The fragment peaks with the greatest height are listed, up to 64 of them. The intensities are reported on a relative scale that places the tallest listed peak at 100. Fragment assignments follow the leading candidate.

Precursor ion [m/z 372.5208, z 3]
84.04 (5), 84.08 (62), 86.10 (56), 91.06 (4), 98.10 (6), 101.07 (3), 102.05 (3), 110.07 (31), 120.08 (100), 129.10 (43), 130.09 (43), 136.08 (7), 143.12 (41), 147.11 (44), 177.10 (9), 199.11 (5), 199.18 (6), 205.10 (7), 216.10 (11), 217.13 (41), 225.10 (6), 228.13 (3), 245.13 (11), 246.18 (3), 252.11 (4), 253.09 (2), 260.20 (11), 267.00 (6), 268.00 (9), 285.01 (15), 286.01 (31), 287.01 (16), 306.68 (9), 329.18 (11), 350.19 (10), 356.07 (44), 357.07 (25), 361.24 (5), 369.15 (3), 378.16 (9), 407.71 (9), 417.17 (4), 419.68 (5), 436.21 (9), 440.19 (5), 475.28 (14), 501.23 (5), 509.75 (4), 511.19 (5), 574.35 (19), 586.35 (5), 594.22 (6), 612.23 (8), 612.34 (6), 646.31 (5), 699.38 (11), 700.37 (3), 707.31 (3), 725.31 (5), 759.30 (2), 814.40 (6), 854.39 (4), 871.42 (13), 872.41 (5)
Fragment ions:
120.08 → Imm-F
84.08 → Imm-K-NH3
86.10 → Imm-L/I
147.11 → y1
129.10 → y1-H2O
130.09 → y1-NH3
217.13 → a2
110.07 → Imm-H
475.28 → y4
871.42 → y8
699.38 → y6
245.13 → b2
260.20 → y2
329.18 → int NTL
216.10 → int NT
350.19 → y6²⁺
306.68 → y5²⁺
378.16 → b7²⁺
177.10 → int FG-CO
436.21 → y8²⁺
407.71 → y7²⁺
205.10 → int FG
612.34 → y5
225.10 → int SH
814.40 → y7
501.23 → y9-NH3²⁺
440.19 → int SHNT
419.68 → b8-H2O²⁺
361.24 → y3
872.41 → y8 13C
509.75 → y9²⁺
417.17 → b4
252.11 → int HN
854.39 → y8-NH3
700.37 → y6 13C
369.15 → b7-H2O²⁺
Best match: PFGN[Deamidated]SHNTLK [confident]
Precursor neutral mass: 1114.541 Da

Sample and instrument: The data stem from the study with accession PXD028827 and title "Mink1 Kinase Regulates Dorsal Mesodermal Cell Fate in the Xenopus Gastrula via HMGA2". Organism: Xenopus tropicalis. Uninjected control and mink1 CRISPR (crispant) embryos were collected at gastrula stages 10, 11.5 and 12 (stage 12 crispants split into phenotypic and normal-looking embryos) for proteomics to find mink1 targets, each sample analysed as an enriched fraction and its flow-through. Recorded for this sample: material: whole embryo lysate, soluble fraction; genotype: mink1 crispant; treatment: Cas9 with mink1 sgRNA injection; time: stage 12. Instrument: LTQ Orbitrap Elite.